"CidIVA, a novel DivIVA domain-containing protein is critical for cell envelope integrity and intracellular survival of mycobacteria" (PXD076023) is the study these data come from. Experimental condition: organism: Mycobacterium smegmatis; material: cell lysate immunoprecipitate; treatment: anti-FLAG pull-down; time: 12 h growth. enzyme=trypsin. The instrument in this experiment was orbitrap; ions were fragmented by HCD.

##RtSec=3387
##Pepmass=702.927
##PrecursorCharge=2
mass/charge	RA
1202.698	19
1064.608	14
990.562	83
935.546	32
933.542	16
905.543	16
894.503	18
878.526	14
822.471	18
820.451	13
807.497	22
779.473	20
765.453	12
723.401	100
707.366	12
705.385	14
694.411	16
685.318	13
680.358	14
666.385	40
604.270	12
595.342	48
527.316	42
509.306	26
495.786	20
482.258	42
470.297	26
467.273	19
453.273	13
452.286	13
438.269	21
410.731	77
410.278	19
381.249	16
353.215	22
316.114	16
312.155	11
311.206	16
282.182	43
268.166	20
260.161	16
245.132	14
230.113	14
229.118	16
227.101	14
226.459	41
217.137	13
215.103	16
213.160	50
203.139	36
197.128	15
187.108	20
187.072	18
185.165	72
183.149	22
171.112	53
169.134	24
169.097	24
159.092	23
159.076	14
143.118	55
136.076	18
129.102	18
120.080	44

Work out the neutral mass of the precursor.
First m/z − 1.00728, then × 2: 1403.839 Da.

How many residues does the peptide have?
15 residues.

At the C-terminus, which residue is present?
A, alanine.

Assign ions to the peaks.
185.165 is a2, 203.139 is y2, 213.160 is b2, 260.161 is y3, 268.166 is int VPA, 282.182 is int PAL, 353.215 is int PALA, 381.249 is b4, 470.297 is y5, 482.258 is int PALAE, 527.316 is y6, 595.342 is int PALAEL, 694.411 is b7, 807.497 is b8, 822.471 is y9-H2O, 878.526 is b9, 935.546 is b10, 1202.698 is b13

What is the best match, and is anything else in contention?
{"LVPALAELAGPLGLA": "confident, 99%"}

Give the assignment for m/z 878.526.
m/z 878.526 is due to b9, that is, the first 9 residues (LVPALAELA), charge 1+.

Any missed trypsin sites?
Missed cleavages: none.